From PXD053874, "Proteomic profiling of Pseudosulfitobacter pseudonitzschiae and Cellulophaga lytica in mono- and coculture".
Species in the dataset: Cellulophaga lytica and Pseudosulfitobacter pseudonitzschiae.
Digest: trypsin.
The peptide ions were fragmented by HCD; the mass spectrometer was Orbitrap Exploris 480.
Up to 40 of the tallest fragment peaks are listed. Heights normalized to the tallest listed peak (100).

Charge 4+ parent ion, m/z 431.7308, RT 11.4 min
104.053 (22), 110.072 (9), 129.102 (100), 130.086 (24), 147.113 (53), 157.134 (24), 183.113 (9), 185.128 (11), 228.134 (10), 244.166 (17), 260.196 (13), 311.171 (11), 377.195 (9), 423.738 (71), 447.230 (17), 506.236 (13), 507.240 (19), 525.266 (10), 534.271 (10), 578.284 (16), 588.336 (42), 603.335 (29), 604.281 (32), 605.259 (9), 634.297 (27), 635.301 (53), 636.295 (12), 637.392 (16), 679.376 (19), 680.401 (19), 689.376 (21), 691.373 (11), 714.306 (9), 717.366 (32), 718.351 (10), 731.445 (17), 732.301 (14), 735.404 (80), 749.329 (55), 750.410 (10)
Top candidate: HHILTSGHPSPLSANR, probability 0.55; IYRADAATMDDKILK, probability 0.05
Different peptides fit this precursor.
Precursor neutral mass: 1722.894 Da
Labelled peaks (best match):
m/z 689.376: b6
m/z 447.230: y4
m/z 525.266: b10-H2O++
m/z 534.271: b10++
m/z 110.072: immonium H